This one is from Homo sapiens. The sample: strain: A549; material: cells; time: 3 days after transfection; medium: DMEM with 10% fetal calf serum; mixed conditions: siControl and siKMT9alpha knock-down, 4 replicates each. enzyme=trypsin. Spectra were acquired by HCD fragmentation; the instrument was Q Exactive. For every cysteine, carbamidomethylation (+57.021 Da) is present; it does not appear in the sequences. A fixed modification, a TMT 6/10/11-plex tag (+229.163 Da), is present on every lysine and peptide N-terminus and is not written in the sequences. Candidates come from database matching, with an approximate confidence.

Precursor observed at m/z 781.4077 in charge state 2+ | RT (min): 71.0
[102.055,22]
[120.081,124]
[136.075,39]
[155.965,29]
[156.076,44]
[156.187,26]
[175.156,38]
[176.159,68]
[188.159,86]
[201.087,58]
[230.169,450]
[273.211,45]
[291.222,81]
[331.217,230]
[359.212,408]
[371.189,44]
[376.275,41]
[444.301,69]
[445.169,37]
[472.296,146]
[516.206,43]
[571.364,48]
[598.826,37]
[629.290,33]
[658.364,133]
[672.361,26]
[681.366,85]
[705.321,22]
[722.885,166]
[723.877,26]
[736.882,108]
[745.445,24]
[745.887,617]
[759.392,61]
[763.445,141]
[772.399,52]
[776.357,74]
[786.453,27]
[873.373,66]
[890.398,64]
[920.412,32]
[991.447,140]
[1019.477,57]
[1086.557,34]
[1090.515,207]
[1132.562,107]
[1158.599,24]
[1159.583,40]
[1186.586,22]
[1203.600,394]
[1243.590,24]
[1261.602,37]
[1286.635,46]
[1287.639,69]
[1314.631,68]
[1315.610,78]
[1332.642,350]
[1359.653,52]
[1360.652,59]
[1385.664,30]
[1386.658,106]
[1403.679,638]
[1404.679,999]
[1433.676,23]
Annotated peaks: 102.055 is immonium E, 120.081 is immonium F, 230.169 is whole tag, 331.217 is a1, 359.212 is b1, 444.301 is a2, 445.169 is y4, 472.296 is b2, 516.206 is y5, 571.364 is b3, 629.290 is y6, 772.399 is p-H2O 2+, 776.357 is y7, 786.453 is b5, 873.373 is y8-NH3, 890.398 is y8, 991.447 is y9, 1090.515 is y10, 1203.600 is y11
Peptide: EIVTNFLAGFEA with a sodium ion in place of a proton (+21.982 Da) (unlocalised) - good
Protein: ATP synthase F(1) complex subunit alpha, mitochondrial (ATP5F1A, P25705)